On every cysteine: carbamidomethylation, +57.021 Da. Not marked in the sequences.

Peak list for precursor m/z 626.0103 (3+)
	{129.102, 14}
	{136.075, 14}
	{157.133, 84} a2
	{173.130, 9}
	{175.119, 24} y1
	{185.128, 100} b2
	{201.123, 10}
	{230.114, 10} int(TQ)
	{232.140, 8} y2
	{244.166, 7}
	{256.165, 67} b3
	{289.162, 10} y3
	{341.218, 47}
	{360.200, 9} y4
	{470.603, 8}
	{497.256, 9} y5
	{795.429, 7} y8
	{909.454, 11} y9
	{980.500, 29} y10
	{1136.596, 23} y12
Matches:
1) ALALAATQGVANAVQHAGGR 99%
PTMs: none | Chemical formula: C79H134N28O25 | Mass error: +0.8 ppm | Bond coverage: 11 of 19 | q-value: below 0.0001 | Measured neutral mass: 1875.009 Da

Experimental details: Species sampled: Microbacterium sp. LEw-1055. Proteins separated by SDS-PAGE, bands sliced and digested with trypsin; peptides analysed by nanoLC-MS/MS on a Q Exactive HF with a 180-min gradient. Sample details: strain: Viu22. Protein digestion was performed with trypsin. Analysis was carried out on Q Exactive HF.